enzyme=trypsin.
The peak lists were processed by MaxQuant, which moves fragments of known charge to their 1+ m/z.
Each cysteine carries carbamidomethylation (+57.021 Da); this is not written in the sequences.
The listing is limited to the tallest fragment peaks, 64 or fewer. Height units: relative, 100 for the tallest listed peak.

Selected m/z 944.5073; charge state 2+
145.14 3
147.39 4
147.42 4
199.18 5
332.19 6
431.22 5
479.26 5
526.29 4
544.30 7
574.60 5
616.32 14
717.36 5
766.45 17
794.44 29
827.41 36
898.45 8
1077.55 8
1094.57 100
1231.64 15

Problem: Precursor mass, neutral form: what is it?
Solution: Take the m/z, subtract 1.00728, multiply what remains by 2, and you get 1887.000 Da.

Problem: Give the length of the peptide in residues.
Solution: Peptide length = 17 residues.

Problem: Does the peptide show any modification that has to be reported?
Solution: No, none to report.

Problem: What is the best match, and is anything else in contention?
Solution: ILTSELHPVAPNHFGQK - 99%

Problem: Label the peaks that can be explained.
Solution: 1094.57: y10 | 827.41: y7 | 794.44: b7 | 766.45: a7 | 1231.64: y11 | 616.32: y5 | 898.45: y8 | 1077.55: y10-NH3 | 544.30: b5 | 332.19: y3 | 431.22: internal-LTSE | 479.26: y4 | 199.18: a2 | 526.29: b5-H2O

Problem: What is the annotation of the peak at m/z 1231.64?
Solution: m/z 1231.64 is y11: the last 11 residues (HPVAPNHFGQK), charge 1+.

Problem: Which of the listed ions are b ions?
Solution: b5 and b7.

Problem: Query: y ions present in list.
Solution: y3, y4, y5, y7, y8, y10 and y11.

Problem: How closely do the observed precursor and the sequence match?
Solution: The theoretical m/z is 944.5074, which gives an error of -0.1 ppm.